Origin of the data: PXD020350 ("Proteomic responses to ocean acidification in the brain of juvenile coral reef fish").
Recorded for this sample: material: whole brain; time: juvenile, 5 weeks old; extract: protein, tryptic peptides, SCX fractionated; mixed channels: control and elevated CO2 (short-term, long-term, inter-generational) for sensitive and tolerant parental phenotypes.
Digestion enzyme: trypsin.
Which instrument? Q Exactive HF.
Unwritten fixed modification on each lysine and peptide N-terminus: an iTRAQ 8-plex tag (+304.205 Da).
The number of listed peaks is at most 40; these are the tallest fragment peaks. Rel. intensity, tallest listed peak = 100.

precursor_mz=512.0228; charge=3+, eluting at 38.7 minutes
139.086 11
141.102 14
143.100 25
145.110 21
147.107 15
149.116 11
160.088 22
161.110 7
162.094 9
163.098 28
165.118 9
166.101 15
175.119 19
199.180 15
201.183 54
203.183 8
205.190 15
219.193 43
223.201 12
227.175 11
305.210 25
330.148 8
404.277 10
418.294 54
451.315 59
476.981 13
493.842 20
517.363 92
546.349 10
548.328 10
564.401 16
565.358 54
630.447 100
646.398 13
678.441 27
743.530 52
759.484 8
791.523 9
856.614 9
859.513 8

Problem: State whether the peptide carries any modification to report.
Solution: Nope.

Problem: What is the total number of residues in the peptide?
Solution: Number of residues: 8.

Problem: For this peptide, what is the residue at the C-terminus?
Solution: K, lysine.

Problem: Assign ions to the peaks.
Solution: internal II-CO = 199.180, internal II = 227.175, whole tag = 305.210, b1 = 418.294, y1 = 451.315, b2 = 517.363, y2-NH3 = 548.328, y2 = 565.358, b3 = 630.447, y3 = 678.441, b4 = 743.530, y4 = 791.523, b5 = 856.614

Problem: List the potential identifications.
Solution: LVIILLNK
Confidence in the match: 99%

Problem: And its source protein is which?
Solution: Glutamate receptor (A0A3Q1GZW7), residues 461 to 468; it is shared, with other genes numbering 1.

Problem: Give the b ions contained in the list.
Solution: b1, b2, b3, b4 and b5.

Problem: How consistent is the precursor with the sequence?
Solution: theoretical_mz=512.0232; error=-0.9 ppm.

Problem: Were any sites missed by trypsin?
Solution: There are none.